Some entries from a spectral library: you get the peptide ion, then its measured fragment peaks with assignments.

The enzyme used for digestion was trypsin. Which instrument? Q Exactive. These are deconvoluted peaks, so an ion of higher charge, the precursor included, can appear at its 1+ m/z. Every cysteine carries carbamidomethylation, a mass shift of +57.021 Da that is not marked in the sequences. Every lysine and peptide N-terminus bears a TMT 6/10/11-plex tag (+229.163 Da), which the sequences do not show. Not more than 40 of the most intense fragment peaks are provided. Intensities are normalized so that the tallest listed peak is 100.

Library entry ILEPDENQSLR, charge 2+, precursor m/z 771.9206
158.09  7 = y1-NH3; 173.15  6; 175.12  23 = y1; 176.16  5; 186.15  6; 188.16  7; 210.65  7; 230.17  100 = whole tag; 315.26  31 = a1; 329.24  5;
343.25  34 = b1; 376.28  9; 377.24  7; 415.22  4; 433.30  6; 448.28  8; 456.17  4 = int. PDEN; 456.34  21 = b2; 458.28  6; 504.33  4;
529.32  8; 557.39  7 = a3; 585.38  33 = b3; 611.34  6; 617.34  10 = y5; 692.38  18; 746.38  29 = y6; 797.46  13 = b5; 829.44  7; 830.49  9;
846.47  7; 926.50  6 = b6; 957.50  8; 958.46  35 = y8; 1087.50  6 = y9; 1168.60  4 = b8; 1200.59  15 = y10; 1384.71  19; 1388.71  17; 1542.83  38 = precursor
Match probability: 0.99

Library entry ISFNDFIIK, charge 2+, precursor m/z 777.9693
120.08  22 = immonium F; 136.08  65; 159.09  19; 173.15  7; 175.12  7; 188.16  8; 223.11  16; 230.17  100 = whole tag; 247.11  8; 248.18  10;
315.26  15 = a1; 343.25  19 = b1; 365.24  7; 376.28  50 = y1; 393.23  25; 430.29  10 = b2; 458.28  8; 473.33  24; 489.36  16 = y2; 523.34  13;
544.37  7; 547.31  15; 618.38  12; 636.43  6; 646.38  46; 672.42  6; 749.51  10 = y4; 783.39  9; 806.42  31 = b5; 809.44  8;
810.44  10; 823.40  19; 922.47  5; 953.49  18 = b6; 979.61  19; 1036.51  13; 1039.53  7; 1066.58  8 = b7; 1396.80  9; 1554.93  27 = precursor
Match probability: 0.99

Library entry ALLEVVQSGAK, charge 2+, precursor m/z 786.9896
120.08  13; 175.12  12; 175.16  9; 176.16  11; 188.16  12; 230.17  100 = whole tag; 248.18  7; 273.21  19 = a1; 301.21  50 = b1; 324.15  6;
339.23  9; 367.23  13; 376.28  39 = y1; 386.30  11 = a2; 414.29  45 = b2; 447.31  8 = y2; 453.73  5; 504.29  9; 504.33  19 = y3; 527.37  28 = b3;
591.37  27 = y4; 628.42  11 = a4; 656.42  69 = b4; 702.40  9 = y5-NH3; 719.42  19 = y5; 727.49  7 = a5; 755.49  38 = b5; 818.49  25 = y6; 854.55  18 = b6; 884.46  8;
917.56  15 = y7; 982.61  8 = b7; 1046.60  13 = y8; 1070.54  9; 1159.69  9 = y9; 1207.60  7; 1272.77  6 = y10; 1414.84  25; 1415.70  9; 1572.97  59 = precursor
Match probability: 0.99